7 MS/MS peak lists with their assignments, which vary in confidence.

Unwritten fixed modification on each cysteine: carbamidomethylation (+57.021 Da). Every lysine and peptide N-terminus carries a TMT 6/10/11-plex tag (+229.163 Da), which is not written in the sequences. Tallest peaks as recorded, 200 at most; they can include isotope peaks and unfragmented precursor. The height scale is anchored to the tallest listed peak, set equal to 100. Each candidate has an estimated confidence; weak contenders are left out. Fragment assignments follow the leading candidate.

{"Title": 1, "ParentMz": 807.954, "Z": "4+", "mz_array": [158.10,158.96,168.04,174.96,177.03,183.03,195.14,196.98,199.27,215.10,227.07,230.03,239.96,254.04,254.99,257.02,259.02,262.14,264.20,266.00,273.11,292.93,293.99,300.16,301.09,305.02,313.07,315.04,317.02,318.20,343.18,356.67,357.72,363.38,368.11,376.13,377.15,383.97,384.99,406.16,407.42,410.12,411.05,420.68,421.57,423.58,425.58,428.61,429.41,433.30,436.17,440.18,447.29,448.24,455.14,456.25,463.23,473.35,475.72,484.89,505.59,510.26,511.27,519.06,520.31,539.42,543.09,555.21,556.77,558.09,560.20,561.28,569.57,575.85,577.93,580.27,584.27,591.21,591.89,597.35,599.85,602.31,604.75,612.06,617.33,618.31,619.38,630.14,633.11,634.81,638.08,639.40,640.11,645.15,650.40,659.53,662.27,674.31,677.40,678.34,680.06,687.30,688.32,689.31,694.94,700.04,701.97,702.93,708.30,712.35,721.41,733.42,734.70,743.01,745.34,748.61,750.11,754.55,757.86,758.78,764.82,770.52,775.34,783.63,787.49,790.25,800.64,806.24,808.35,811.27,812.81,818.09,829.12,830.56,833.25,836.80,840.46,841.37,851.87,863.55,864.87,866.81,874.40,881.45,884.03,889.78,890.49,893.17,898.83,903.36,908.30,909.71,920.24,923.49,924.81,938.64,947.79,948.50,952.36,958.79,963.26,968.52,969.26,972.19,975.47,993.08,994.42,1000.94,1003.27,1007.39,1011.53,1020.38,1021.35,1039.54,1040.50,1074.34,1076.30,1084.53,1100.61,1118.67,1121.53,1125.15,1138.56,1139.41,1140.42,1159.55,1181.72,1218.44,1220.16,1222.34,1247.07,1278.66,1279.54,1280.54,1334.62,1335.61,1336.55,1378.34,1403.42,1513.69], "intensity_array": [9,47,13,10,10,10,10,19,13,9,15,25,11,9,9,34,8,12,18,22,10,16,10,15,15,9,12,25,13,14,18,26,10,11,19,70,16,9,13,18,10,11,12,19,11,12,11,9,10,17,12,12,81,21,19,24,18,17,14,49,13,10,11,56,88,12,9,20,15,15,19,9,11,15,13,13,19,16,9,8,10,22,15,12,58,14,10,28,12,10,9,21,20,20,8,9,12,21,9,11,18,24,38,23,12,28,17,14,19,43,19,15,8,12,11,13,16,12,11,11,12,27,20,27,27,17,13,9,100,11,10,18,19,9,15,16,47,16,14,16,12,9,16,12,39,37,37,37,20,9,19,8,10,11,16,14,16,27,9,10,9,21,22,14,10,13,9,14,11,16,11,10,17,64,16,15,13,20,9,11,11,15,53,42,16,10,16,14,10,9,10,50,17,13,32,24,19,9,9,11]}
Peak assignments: y1 +K = 376.13; y2 +A = 447.29; y3 +L = 560.20; y4 +G = 617.33; y5 +A = 688.32; y6 +W = 874.40; y8 +PL = 1084.53; y9 +P = 1181.72; y10 +P = 1278.66; b1 +L = 343.18; b2 +L = 456.25; b3 +Q = 584.27; b4 +Q = 712.35; b5 +Q = 840.46; b6 +Q = 968.52; b7 +A = 1039.54; b8 +V = 1138.56; b10 +PV = 1334.62; b19(2+) or b8-NH3 = 1121.53; precursor-H3PO4(4+) = 783.63; imm. W = 158.96; y1 isotope = 377.15; y2 isotope = 448.24; y3 isotope = 561.28; y4 isotope = 618.31; b5 isotope = 841.37; b7 isotope = 1040.50; b8 isotope = 1139.41; y10 isotope = 1279.54; b10 isotope = 1335.61
Peptide call: LLQQQQAVPVPPAPSS(+79.97)PPPLWAGLAK, good, 85% / LLQQQQAVPVPPAPS(+79.97)SPPPLWAGLAK, speculative, 15%
The peaks do not settle the modification site.
Chemical formula: C142[13C]8H241N34[15N]2O40P; Protein: GRB10-interacting GYF protein 1 (GIGYF1, O75420); Protein's organism: Homo sapiens; Neutral mass: 3227.787 Da

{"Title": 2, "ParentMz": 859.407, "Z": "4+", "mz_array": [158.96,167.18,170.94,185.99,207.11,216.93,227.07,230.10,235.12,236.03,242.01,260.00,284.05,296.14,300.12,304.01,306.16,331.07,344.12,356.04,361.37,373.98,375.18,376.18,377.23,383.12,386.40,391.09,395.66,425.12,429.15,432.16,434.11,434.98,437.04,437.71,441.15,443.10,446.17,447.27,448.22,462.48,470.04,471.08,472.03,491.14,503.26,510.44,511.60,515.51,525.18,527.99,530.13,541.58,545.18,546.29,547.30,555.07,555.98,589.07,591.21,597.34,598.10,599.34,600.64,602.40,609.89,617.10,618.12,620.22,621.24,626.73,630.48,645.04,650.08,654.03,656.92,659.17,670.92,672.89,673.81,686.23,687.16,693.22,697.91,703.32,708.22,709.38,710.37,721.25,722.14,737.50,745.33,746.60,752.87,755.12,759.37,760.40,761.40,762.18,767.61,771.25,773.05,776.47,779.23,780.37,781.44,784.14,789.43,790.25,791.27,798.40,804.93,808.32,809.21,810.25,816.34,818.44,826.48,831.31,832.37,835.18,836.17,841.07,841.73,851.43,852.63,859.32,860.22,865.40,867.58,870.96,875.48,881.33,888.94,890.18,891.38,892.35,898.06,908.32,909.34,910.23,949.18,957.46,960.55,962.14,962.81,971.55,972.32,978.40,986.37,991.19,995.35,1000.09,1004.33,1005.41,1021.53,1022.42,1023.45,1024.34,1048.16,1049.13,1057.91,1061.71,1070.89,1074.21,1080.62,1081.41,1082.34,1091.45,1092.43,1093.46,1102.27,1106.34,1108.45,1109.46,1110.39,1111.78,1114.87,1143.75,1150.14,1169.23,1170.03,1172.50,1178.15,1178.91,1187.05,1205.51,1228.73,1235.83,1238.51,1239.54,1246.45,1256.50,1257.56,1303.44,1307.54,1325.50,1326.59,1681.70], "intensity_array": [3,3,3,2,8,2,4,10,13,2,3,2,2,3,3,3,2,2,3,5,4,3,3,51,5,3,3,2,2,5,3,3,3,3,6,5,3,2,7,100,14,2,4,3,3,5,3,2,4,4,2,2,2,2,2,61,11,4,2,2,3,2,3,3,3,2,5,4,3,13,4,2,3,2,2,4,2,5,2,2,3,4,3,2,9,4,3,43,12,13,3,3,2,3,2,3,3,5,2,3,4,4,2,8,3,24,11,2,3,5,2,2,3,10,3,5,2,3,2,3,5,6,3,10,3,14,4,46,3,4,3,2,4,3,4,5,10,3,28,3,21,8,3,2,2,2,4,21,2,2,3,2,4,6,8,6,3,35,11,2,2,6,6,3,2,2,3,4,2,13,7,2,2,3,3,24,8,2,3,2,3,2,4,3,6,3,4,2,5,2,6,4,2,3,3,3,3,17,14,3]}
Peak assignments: y1 +K = 376.18; y2 +A = 447.27; y3 +V = 546.29; y4 +Y = 709.38; y5 +A = 780.37; y6 +A = 851.43; y8 +GL = 1021.53; b1 +N = 344.12; b2 +F = 491.14; b3 +E = 620.22; b4 +T = 721.25; b5 +S = 808.32; b6 +T = 909.34; b7 +L = 1022.42; b8 +S = 1109.46; b9 +F = 1256.50; b6-H2O = 891.38; b8-H2O = 1091.45; b10-H3PO4 = 1325.50; b12-H3PO4(2+) = 776.47; b13-H3PO4(2+) = 841.07; b14-H3PO4(2+) = 898.06; b15-H3PO4(2+) = 971.55; y1 isotope = 377.23; y2 isotope = 448.22; y3 isotope = 547.30; b3 isotope = 621.24; y4 isotope = 710.37; b4 isotope = 722.14; y5 isotope = 781.44; b5 isotope = 809.21; b6 isotope = 910.23; b7 isotope = 1023.45; b8 isotope = 1110.39; b10-H3PO4 isotope = 1326.59
Peptide call: NFETSTLSFS(+79.97)PEENFGDDSGLAAYVAK, good, 95%
Chemical formula: C144[13C]8H227N32[15N]2O54P; Protein: 2-Hydroxyacid oxidase 1 (HAO1, Q9UJM8); Protein's organism: Homo sapiens; Neutral mass: 3433.599 Da

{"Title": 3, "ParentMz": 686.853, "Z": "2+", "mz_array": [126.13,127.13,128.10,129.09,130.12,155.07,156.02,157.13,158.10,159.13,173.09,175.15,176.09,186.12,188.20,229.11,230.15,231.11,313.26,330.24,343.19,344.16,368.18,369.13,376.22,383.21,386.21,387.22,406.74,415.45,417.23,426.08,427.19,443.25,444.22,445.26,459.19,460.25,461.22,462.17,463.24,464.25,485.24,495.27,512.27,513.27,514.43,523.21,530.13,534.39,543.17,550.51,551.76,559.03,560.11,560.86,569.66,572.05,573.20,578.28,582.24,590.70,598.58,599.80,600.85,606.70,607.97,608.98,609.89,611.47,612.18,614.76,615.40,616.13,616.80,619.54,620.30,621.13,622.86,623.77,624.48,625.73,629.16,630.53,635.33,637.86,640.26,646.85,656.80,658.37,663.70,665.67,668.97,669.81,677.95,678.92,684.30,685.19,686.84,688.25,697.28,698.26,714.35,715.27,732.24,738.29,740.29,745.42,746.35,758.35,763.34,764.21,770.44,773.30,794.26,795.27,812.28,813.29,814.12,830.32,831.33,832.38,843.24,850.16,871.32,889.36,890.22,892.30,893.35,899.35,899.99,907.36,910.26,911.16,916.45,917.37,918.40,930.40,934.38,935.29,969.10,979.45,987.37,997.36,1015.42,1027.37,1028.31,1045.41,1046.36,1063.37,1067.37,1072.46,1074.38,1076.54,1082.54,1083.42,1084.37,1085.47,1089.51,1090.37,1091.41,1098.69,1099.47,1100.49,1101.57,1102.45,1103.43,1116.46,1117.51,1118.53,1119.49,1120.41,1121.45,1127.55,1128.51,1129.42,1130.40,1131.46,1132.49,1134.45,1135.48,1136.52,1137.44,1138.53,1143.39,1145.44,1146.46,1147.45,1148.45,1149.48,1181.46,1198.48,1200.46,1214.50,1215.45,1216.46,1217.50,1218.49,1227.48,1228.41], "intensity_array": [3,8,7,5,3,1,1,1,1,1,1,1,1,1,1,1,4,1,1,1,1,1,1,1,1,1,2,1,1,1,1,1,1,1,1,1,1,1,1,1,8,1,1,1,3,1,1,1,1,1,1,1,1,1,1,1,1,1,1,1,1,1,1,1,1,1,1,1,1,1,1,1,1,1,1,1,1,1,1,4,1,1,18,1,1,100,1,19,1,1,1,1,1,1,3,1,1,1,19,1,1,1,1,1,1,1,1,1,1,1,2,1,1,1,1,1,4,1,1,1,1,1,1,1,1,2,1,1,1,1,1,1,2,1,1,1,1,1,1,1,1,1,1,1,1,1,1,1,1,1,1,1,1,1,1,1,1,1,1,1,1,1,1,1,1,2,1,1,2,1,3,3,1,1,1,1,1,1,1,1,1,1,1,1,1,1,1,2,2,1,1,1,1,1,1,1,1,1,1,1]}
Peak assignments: y2 +SK = 463.24; b3-H3PO4 = 512.27; b6-H3PO4 = 812.28; precursor-H3PO4(2+) = 637.86; precursor-H2O(2+) = 677.95; y2 isotope = 464.25; b3-H3PO4 isotope = 513.27; b6-H3PO4 isotope = 813.29
Peptide call: RGS(+79.97)QGDSK, firm, 99%
Chemical formula: C47[13C]8H96N15[15N]2O21P; Protein: PDZ and LIM domain protein 5 (PDLIM5, Q96HC4); Protein's organism: Homo sapiens; Neutral mass: 1371.691 Da

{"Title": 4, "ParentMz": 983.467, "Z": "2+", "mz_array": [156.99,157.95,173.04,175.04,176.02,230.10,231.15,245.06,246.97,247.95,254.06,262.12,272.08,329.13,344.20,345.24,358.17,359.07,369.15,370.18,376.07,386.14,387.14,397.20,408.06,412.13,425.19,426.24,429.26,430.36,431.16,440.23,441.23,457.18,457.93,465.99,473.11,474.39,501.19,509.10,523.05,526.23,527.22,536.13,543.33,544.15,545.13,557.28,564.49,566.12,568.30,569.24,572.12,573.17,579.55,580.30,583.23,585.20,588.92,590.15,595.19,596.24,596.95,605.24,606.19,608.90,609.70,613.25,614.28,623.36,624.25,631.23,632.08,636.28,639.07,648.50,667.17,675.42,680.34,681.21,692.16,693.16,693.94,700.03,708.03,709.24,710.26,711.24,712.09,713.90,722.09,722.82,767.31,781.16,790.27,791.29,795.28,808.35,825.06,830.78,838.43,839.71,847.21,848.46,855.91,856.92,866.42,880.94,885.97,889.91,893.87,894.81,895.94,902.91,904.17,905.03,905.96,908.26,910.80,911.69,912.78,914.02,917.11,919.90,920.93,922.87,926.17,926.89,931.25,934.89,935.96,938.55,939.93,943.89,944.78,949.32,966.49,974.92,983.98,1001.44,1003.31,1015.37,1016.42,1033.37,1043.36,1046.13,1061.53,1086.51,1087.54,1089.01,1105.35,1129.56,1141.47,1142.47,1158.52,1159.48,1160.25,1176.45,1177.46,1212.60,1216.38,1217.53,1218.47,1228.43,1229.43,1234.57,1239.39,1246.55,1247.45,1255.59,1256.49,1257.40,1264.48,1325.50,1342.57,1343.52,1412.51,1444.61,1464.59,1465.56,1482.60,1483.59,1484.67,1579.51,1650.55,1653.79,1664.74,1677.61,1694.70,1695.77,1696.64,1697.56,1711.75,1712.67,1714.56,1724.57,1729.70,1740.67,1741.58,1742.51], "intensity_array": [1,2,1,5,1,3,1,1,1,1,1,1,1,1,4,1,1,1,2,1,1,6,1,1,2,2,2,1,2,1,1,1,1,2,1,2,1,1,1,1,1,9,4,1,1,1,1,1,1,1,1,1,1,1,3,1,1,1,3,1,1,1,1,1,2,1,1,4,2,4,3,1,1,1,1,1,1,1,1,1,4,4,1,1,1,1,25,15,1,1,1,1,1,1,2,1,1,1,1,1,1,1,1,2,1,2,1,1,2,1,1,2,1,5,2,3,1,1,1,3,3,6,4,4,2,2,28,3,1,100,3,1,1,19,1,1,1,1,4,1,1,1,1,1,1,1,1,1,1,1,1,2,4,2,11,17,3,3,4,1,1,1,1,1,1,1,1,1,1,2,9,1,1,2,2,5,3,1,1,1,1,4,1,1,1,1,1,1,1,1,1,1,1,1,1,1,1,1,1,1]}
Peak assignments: y1 +R = 175.04; y3 +YS = 425.19; y6 +SPT = 710.26; y11 = 1255.59; b1 +R = 386.14; b2 +A = 457.18; b4 +SS(+79.97) = 711.24; b9 = 1256.49; b10 +S = 1343.52; y6-H2O = 692.16; b4-H3PO4 = 613.25; b6-H3PO4 = 767.31; b11-H3PO4 = 1342.57; a11 = 1412.51; b3-H2O or y4 = 526.23; b9-H3PO4 or y10 = 1158.52; precursor-H3PO4(2+) = 934.89; b1 isotope = 387.14; b4 isotope = 712.09; b9 isotope = 1257.40
Peptide call: RASS(+79.97)PGYIDSPTYSR, good, 90% / RAS(+79.97)SPGYIDSPTYSR, speculative, 5%
The peaks do not settle the modification site.
Chemical formula: C79[13C]4H130N22[15N]O30P; Protein: Actin-binding LIM protein 3 (ABLIM3, O94929); Protein's organism: Homo sapiens; Neutral mass: 1964.919 Da

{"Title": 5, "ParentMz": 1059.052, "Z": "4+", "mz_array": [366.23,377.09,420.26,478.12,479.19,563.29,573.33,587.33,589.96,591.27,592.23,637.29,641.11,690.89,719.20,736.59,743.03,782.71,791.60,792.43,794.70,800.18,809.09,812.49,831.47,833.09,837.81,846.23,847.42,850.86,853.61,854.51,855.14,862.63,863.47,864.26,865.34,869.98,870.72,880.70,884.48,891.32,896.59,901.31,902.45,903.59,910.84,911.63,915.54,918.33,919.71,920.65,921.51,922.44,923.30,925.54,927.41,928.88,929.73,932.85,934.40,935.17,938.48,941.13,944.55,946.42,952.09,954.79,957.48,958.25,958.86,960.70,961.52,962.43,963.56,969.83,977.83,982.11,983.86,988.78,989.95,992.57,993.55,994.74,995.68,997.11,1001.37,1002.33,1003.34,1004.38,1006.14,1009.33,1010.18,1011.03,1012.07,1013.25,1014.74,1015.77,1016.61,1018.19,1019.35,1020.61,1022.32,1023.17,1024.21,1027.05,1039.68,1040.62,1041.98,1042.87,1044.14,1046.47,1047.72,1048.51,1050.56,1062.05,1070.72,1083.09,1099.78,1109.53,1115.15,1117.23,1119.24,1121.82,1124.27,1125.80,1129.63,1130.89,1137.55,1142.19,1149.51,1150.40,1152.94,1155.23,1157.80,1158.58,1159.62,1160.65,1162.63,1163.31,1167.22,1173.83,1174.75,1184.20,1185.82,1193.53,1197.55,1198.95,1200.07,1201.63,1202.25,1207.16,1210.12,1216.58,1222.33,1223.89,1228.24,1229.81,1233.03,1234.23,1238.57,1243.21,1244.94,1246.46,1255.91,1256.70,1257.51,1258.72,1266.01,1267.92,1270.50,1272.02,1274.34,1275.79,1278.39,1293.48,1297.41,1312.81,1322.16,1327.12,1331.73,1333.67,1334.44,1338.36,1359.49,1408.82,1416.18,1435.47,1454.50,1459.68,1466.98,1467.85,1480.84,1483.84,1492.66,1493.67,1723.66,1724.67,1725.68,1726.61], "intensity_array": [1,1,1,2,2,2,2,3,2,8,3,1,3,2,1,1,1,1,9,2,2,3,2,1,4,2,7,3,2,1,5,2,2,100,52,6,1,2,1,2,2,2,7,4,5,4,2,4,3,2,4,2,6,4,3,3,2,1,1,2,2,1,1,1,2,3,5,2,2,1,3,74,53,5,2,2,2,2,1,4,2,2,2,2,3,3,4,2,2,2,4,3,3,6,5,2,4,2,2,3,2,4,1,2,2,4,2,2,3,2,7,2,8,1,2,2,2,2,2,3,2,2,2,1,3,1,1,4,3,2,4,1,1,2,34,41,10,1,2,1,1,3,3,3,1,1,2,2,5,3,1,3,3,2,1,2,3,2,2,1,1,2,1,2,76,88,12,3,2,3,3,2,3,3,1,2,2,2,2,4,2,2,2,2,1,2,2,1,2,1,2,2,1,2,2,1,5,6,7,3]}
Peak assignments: -
Peptide call: unknown
Neutral mass: 4232.179 Da

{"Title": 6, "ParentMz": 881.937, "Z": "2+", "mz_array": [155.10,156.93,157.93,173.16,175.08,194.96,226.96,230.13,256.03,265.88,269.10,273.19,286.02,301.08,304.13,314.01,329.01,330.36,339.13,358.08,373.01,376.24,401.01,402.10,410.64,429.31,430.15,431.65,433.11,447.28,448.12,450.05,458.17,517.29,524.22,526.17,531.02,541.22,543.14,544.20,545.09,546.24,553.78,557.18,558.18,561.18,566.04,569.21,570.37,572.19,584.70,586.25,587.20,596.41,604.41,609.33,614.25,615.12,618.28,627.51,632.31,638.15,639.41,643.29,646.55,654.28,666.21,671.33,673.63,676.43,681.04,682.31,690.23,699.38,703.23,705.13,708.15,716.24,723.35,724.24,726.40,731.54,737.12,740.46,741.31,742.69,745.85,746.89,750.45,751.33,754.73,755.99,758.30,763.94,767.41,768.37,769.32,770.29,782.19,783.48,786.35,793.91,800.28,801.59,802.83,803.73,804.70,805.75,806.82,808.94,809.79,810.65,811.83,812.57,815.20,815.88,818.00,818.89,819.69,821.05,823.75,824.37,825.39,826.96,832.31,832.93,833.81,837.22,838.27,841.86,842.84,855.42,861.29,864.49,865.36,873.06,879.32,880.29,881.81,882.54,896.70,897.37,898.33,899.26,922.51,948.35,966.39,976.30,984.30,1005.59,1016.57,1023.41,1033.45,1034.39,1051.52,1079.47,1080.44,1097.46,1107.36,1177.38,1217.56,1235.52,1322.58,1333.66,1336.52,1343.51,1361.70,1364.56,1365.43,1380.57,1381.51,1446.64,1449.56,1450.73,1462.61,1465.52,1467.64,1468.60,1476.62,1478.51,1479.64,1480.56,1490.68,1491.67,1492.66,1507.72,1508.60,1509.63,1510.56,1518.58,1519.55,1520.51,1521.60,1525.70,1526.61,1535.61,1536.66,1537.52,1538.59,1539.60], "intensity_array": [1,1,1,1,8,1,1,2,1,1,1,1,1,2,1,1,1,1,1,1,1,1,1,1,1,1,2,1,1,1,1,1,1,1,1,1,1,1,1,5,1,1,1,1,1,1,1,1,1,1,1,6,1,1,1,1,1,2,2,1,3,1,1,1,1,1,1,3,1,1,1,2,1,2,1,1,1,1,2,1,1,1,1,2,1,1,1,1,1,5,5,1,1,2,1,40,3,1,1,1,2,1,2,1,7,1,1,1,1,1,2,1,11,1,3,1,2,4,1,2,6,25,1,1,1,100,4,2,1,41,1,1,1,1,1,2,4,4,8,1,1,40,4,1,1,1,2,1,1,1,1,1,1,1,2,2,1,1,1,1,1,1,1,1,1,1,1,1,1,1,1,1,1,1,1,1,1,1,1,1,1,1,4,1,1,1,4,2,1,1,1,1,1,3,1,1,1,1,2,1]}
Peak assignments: y1 +R = 175.08; y6 = 632.31; y8 +PA = 800.28; y9 +P = 897.37; b3 +AER = 586.25; b4 +L = 699.38; y9-H2O = 879.32; y10-H3PO4 = 966.39; y12-H3PO4(2+) = 618.28; b5-H3PO4 = 768.37; b13-H3PO4 = 1490.68; a4 = 671.33; precursor-H3PO4(2+) = 832.93; precursor-H2O(2+) = 873.06; b3 isotope = 587.20; b5-H3PO4 isotope = 769.32; y9 isotope = 898.33; b13-H3PO4 isotope = 1491.67
Peptide call: AERLS(+79.97)PPAPSGSER, good, 90% / AERLSPPAPSGS(+79.97)ER, speculative, 5%
The peaks do not settle the modification site.
Chemical formula: C68[13C]4H121N21[15N]O27P; Protein: Carbohydrate-responsive element-binding protein (MLXIPL, Q9NP71); Protein's organism: Homo sapiens; Neutral mass: 1761.859 Da

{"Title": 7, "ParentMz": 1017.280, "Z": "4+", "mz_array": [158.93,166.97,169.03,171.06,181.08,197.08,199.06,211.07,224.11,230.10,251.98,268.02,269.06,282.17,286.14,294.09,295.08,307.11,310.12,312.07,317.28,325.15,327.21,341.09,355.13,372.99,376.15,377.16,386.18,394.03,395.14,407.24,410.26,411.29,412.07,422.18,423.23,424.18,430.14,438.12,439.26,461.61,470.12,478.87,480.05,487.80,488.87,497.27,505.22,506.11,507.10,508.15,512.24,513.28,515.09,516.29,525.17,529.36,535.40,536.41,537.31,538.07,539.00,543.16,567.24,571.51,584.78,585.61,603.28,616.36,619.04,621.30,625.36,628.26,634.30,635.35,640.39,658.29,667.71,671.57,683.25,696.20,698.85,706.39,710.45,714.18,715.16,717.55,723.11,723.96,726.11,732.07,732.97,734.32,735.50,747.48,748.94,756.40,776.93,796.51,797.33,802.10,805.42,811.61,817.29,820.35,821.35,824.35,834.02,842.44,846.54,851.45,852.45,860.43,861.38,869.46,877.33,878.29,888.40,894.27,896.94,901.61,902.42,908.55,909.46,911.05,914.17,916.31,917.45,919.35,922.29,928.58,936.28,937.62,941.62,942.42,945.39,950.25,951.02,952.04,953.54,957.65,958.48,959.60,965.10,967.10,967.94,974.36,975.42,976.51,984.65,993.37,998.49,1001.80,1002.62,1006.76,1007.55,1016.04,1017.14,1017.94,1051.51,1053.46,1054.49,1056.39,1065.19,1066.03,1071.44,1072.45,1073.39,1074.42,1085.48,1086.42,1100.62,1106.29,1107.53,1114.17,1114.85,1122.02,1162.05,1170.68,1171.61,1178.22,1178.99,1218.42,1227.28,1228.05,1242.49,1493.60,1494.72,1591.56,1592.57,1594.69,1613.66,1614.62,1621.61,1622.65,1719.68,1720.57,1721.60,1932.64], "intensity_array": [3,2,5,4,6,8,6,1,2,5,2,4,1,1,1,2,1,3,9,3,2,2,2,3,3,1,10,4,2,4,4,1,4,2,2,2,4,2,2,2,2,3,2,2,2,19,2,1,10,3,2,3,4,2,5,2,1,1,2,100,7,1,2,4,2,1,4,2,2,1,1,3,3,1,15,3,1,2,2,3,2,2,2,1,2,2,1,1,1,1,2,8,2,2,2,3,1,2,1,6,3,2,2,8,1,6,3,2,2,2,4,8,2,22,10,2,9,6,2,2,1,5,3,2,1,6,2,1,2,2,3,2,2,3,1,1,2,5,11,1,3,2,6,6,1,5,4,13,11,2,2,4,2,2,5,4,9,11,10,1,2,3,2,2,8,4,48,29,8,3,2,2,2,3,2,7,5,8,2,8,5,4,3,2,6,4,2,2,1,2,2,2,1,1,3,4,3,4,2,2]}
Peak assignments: y1 +K = 376.15; y2 +E = 505.22; y3 +E = 634.30; y4 +W = 820.35; y5 +G = 877.33; y6 +P = 974.36; y6(2+) = 487.80; y7 +P = 1071.44; y7(2+) = 536.41; b6 = 922.29; b6(2+) = 461.61; b7(2+) +Y = 543.16; b10(2+) +TFE = 732.07; b12 +EQ = 1719.68; b18(2+) = 1170.68; y7-H2O = 1053.46; b3-H3PO4 = 512.24; b4-H3PO4 = 625.36; b11-H3PO4(2+) = 747.48; b12-H3PO4 = 1621.61; b12-H3PO4(2+) = 811.61; b15-H3PO4(2+) = 967.10; b17-H3PO4(2+) = 1065.19; b19-H3PO4(2+) = 1178.22; b12(2+) or b13-H3PO4(2+) = 860.43; imm. W = 158.93; y2 isotope = 506.11; b3-H3PO4 isotope = 513.28; y3 isotope = 635.35; y4 isotope = 821.35; y7-H2O isotope = 1054.49; y7 isotope = 1072.45
Peptide call: RGS(+79.97)LQAYTFEEQPTLPVLLPTSSGLPPGWEEK, firm, 98%
Chemical formula: C177[13C]8H288N41[15N]2O57P; Protein: E3 ubiquitin-protein ligase NEDD4 (NEDD4, P46934); Protein's organism: Homo sapiens; Neutral mass: 4065.091 Da

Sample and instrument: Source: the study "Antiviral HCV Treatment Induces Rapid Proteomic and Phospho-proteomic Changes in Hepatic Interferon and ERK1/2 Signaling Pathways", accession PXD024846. Species: Homo sapiens. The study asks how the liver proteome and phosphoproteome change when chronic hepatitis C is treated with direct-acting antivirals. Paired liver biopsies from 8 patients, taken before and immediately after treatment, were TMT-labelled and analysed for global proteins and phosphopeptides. MS used: Orbitrap Fusion. MS2 resolution: low (0.5 m/z tolerance).